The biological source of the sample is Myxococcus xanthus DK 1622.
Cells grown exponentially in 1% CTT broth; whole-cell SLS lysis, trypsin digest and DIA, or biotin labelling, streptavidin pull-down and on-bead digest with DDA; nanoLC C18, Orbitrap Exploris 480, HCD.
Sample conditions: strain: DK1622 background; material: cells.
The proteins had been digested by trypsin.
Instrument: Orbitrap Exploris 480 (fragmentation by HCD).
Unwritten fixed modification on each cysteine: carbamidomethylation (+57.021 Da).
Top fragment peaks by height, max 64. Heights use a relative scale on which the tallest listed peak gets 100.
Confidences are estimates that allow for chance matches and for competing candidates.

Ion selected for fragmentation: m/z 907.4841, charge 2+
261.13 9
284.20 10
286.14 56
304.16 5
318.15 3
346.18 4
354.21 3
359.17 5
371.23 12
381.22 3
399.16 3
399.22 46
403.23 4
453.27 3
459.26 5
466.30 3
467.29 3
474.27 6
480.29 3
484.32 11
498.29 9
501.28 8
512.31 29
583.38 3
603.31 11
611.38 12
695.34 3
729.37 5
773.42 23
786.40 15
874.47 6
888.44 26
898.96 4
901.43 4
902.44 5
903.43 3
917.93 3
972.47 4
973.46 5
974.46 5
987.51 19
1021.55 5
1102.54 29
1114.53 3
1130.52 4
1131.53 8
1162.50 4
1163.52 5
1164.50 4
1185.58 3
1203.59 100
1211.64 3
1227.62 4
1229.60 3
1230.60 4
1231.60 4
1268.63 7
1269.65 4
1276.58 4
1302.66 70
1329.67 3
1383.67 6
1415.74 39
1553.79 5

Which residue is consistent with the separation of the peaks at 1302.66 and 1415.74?
The two peaks differ by 113.08; this matches leucine or isoleucine (L/I), residue mass 113.08.

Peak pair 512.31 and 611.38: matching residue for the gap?
Gap 99.07: valine (V), residue mass 99.07.

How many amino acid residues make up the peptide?
It has 17 residues.

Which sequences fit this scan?
DLGLLVTDVDGIEAVER - confident, 99%

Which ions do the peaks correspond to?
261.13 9 none
284.20 10 internal-LGL
286.14 56 b3
304.16 5 y2
318.15 3 none
346.18 4 none
354.21 3 none
359.17 5 none
371.23 12 a4
381.22 3 b4-18
399.16 3 none
399.22 46 b4
403.23 4 y3
453.27 3 none
459.26 5 none
466.30 3 none
467.29 3 none
474.27 6 y4
480.29 3 none
484.32 11 a5
498.29 9 none
501.28 8 none
512.31 29 b5
583.38 3 a6
603.31 11 y5
611.38 12 b6
695.34 3 none
729.37 5 none
773.42 23 y7
786.40 15 none
874.47 6 none
888.44 26 y8
898.96 4 none
901.43 4 none
902.44 5 none
903.43 3 none
917.93 3 none
972.47 4 none
973.46 5 none
974.46 5 none
987.51 19 y9
1021.55 5 none
1102.54 29 y10
1114.53 3 none
1130.52 4 none
1131.53 8 none
1162.50 4 none
1163.52 5 none
1164.50 4 none
1185.58 3 y11-18
1203.59 100 y11
1211.64 3 none
1227.62 4 none
1229.60 3 none
1230.60 4 none
1231.60 4 none
1268.63 7 none
1269.65 4 none
1276.58 4 none
1302.66 70 y12
1329.67 3 none
1383.67 6 none
1415.74 39 y13
1553.79 5 none

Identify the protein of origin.
Fibril biogenesis regulator DifC (difC, Q1CXR2), residues 81 to 97.